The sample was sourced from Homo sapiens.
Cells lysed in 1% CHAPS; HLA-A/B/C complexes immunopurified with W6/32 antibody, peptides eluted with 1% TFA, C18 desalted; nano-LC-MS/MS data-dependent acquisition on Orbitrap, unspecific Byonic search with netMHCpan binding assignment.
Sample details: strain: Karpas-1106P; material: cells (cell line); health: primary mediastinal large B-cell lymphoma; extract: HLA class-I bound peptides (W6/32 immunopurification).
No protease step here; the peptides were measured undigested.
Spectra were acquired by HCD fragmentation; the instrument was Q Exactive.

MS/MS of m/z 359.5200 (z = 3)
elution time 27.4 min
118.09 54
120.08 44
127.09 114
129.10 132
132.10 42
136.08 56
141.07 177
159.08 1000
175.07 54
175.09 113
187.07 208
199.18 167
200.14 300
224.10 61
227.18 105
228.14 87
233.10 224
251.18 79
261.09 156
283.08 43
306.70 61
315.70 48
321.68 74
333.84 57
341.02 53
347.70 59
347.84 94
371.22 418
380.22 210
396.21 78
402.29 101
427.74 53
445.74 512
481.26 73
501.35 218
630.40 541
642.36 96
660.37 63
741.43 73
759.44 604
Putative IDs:
  DAMEEVRKV - 0.99
Calculated mass: 1075.5332 Da
Error: +4.6 ppm
Share of listed intensity explained: 68%
Bond coverage: 7 of 8
Protein: G-protein coupled receptor-associated protein LMBRD2 (LMBRD2, Q68DH5)
Protein's organism: Homo sapiens
Marked peaks:
  159.08 a2
  759.44 y6
  630.40 y5
  445.74 y7^2
  371.22 y6-H2O^2
  233.10 int. ME-CO
  501.35 y4
  380.22 y6^2
  187.07 b2
  261.09 int. ME
  402.29 y3
  251.18 y4^2
  741.43 y6-H2O
  481.26 y8^2
  306.70 y5-H2O^2
  118.09 y1
  315.70 y5^2